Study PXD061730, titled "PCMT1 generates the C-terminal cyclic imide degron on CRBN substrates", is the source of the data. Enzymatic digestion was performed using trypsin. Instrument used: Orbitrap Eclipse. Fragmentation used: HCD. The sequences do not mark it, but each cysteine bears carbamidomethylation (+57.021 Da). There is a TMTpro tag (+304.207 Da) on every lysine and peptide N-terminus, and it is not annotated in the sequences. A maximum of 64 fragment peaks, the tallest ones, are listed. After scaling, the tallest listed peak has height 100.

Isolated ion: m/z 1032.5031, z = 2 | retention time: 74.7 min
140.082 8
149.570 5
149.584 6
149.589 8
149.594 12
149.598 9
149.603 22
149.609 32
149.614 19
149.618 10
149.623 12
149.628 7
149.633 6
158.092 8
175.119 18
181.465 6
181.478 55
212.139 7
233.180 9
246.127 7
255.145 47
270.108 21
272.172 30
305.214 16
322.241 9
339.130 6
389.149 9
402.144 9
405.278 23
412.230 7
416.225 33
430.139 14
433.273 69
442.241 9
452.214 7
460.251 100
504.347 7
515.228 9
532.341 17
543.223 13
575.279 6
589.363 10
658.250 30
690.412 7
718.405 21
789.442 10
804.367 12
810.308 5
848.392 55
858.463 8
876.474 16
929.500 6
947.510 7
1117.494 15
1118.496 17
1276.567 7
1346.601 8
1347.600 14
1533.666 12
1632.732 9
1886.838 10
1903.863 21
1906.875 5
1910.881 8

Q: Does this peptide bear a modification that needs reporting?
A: No modifications to list.

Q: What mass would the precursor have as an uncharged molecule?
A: M = (m/z − 1.00728) × 2 = 2062.992 Da.

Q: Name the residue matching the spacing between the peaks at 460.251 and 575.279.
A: Observed difference: 115.028. Matching residue: aspartate (D). Residue mass: 115.027.

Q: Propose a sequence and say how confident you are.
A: QVGEASAPGDCLDSTPR
Confidence: firm

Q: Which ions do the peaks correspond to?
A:
158.092 y1-NH3
175.119 y1
255.145 y2-NH3
270.108 internal PGD
272.172 y2
305.214 whole tag
389.149 internal DCL
405.278 a1
430.139 internal PGDC
433.273 b1
442.241 y4-H2O
460.251 y4
504.347 a2
532.341 b2
543.223 internal PGDCL
575.279 y5
589.363 b3
658.250 internal PGDCLD
690.412 a4
718.405 b4
789.442 b5
848.392 y7
858.463 b6-H2O
876.474 b6
929.500 b7-H2O
947.510 b7
1117.494 y10
1118.496 y10 M+1
1346.601 y13

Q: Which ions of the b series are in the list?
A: b1, b2, b3, b4, b5, b6 and b7.

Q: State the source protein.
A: Rho guanine nucleotide exchange factor 12 (Arhgef12, Q8R4H2, Mus musculus), residues 689 to 705.

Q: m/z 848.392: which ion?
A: At m/z 848.392 the ion is y7, which denotes the last 7 residues (CLDSTPR), charge 1+.